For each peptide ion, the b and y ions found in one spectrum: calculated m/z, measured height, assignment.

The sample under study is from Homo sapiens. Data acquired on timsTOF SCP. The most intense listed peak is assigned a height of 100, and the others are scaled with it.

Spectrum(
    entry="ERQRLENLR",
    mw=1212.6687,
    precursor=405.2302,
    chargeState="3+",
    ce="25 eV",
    mzs=[266.148,288.203,400.741,402.246,406.722,414.210,463.744,464.770,520.286,531.289,644.373],
    intensities=[66,28,48,37,100,52,56,47,46,20,27],
    annotation=["y4^2","y2","y6^2","y3","b6^2","b3","b7^2","y7^2","b8^2","y4","y5"]
)

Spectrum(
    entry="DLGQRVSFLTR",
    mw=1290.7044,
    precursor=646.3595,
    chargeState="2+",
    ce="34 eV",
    mzs=[229.118,536.319,623.351,722.420,756.400,903.468,1016.552,1117.600],
    intensities=[95,68,85,56,35,29,100,66],
    annotation=["b2","y4","y5","y6","b7","b8","b9","b10"]
)

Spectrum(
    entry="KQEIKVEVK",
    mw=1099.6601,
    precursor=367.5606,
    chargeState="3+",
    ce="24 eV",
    mzs=[363.729,375.224,386.203,428.250,474.292,477.785,499.287,602.387,627.382,715.471,726.451],
    intensities=[53,43,100,66,58,47,13,55,49,38,21],
    annotation=["b6^2","y3","b3","b7^2","y4","b8^2","b4","y5","b5","y6","b6"]
)

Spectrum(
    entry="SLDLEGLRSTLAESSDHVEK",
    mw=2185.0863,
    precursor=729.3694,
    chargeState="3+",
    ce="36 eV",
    mzs=[316.150,429.234,714.342,801.374,814.916,879.437,935.979,993.492,1001.453,1072.563],
    intensities=[98,84,25,39,63,93,100,75,26,41],
    annotation=["b3","b4","y6","y7","y15^2","y16^2","y17^2","y18^2","y9","b10"]
)

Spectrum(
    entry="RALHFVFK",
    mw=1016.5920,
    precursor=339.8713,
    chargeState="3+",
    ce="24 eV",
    mzs=[228.146,239.648,294.181,339.192,341.230,393.250,478.288,540.318,625.357,724.425],
    intensities=[56,57,54,74,85,51,100,59,49,59],
    annotation=["b2","b4^2","y2","y5^2","b3","y3","b4","y4","b5","b6"]
)

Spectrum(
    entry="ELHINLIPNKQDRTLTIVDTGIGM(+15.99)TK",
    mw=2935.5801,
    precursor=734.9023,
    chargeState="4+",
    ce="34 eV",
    mzs=[360.706,380.193,419.702,452.217,493.277,565.301,607.320,622.323,720.404,723.371,761.419,786.436,818.932,833.488,838.398,882.962,937.466,944.026,1000.568,1052.557,1107.616,1109.099],
    intensities=[60,60,93,48,39,49,35,51,30,21,60,11,57,19,46,52,45,45,100,5,71,62],
    annotation=["b6^2","b3","y8^2","y4","b4","y5","b5","y6","b6","y7","y14^2","b13^2","y15^2","b7","y8","y16^2","y9","b16^2","b17^2","y19^2","b19^2","y20^2"]
)

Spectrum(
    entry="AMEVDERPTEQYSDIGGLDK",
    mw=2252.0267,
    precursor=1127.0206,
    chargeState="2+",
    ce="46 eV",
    mzs=[489.267,546.223,602.351,804.410,831.367],
    intensities=[93,92,100,42,70],
    annotation=["y5","b5","y6","y8","b7"]
)

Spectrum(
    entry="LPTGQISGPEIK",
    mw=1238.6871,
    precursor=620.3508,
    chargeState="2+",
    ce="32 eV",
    mzs=[211.144,260.197,312.192,369.213,486.292,497.272,543.314,610.356,630.346,697.388,743.430,754.409,871.488,928.510,980.505,1029.557,1093.589,1126.610],
    intensities=[29,62,56,28,21,100,75,34,99,44,90,23,34,82,25,46,24,23],
    annotation=["b2","y2","b3","b4","y4","b5","y5","b6","y6","b7","y7","b8","y8","y9","b10","y10","b11","y11"]
)

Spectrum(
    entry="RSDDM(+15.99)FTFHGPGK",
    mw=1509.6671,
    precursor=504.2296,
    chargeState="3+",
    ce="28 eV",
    mzs=[358.208,359.167,372.195,435.177,445.730,474.194,495.267,605.751,621.230,642.336,682.788,743.383,890.452],
    intensities=[74,79,98,100,17,63,60,81,84,52,69,40,60],
    annotation=["y4","b3","y7^2","b7^2","y8^2","b4","y5","b10^2","b5","y6","b12^2","y7","y8"]
)

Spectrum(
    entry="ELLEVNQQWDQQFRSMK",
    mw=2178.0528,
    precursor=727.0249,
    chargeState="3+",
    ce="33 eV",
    mzs=[462.740,520.253,521.286,613.293,668.355,741.351,796.413,924.472,951.461,954.489,1039.499,1140.568,1225.578,1255.595],
    intensities=[96,44,95,66,100,13,74,26,27,42,28,36,30,30],
    annotation=["y7^2","y8^2","y4","y9^2","y5","y11^2","y6","y7","b15^2","b8","y8","b9","y9","b10"]
)

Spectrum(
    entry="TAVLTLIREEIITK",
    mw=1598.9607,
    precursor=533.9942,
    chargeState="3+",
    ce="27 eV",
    mzs=[248.160,272.160,361.245,474.329,557.845,608.369,664.911,714.445,749.964,888.515,1114.683],
    intensities=[99,79,68,55,26,99,87,100,90,24,47],
    annotation=["y2","b3","y3","y4","y9^2","y10^2","y11^2","y12^2","y13^2","y7","y9"]
)